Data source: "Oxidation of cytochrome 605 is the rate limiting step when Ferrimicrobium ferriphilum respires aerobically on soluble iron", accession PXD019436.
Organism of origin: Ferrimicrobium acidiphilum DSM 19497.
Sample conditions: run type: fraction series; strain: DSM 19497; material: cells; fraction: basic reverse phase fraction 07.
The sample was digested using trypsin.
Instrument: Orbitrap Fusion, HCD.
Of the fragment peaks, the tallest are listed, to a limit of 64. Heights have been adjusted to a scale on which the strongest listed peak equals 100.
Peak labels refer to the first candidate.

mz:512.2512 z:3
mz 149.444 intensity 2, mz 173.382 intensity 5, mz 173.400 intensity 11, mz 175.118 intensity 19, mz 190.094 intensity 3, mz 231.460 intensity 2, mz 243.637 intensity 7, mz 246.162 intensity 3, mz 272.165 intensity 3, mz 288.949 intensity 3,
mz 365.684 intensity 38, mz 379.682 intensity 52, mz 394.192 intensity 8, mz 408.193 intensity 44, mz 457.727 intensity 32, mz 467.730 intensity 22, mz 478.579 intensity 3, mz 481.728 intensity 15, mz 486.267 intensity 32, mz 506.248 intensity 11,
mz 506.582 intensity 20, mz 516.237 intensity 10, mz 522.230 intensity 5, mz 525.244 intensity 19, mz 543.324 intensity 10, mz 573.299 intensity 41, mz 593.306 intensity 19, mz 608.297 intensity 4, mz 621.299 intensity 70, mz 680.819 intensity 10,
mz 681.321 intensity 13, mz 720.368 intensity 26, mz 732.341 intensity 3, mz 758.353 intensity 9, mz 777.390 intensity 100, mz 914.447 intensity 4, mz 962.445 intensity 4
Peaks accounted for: 175.118 [y1]; 243.637 [y4 2+]; 379.682 [b6 2+]; 408.193 [b7 2+]; 457.727 [y8 2+]; 481.728 [b8 2+]; 486.267 [y4]; 506.248 [prec-H2O 3+]; 506.582 [prec-H2O 3+ isotope]; 516.237 [b9-H2O 2+]; 522.230 [b4]; 525.244 [b9 2+]; 573.299 [y5]; 593.306 [a5]; 608.297 [y11 2+]; 621.299 [b5]; 680.819 [b12 2+]; 681.321 [b12 2+ isotope]; 720.368 [y6]; 758.353 [b6]; 777.390 [y7]; 914.447 [y8]; 962.445 [b8]
What it could be:
- YRDSVHGFSPVDR [0.99]
Calculated mass: 1533.7324 Da
Cleavages seen: 8 of 12
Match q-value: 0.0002
Taxon: Ferrimicrobium acidiphilum
Observed mass: 1533.732 Da